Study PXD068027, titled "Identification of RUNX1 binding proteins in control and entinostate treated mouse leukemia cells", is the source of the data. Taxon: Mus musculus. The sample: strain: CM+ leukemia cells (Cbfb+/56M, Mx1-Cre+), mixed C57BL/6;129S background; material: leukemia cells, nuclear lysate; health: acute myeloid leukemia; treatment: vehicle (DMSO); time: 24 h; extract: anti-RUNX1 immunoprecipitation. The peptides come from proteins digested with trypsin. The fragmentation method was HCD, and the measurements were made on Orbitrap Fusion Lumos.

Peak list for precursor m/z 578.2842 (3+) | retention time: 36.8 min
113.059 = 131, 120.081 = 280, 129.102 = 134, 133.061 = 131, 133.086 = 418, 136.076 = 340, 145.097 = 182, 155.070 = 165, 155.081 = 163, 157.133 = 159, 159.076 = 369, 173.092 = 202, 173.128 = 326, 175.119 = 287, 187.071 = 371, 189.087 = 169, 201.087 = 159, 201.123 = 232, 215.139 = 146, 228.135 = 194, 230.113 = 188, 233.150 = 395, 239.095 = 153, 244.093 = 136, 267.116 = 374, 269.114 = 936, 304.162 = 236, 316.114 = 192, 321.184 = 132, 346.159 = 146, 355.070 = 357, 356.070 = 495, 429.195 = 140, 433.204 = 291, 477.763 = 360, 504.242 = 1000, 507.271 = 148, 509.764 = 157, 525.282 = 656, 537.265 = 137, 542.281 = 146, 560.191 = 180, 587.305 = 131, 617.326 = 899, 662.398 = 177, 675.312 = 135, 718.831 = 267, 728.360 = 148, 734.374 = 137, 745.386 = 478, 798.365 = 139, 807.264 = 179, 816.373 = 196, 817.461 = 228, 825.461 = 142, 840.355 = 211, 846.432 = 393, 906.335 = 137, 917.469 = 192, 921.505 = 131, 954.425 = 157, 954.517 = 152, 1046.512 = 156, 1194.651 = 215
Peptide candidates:
1. ATQDSLAEATQLAEER, high, 99%
Mods: none
Calculated monoisotopic mass: 1731.8275 Da
Intensity explained: 30%
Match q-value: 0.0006
Organism: Mus musculus
Order not shown by the fragments: A1-T2, Q3-A7
Explained peaks: 175.119 y1 +R; 304.162 y2 +E; 433.204 y3 +E; 504.242 y4 +A; 617.326 y5 +L; 745.386 y6 +Q; 846.432 y7 +T; 917.469 y8 +A; 1046.512 y9 +E; 173.092 b2 +AT; 816.373 b8; 728.360 y6-NH3; 155.081 b2-H2O; 798.365 b8-H2O; 145.097 a2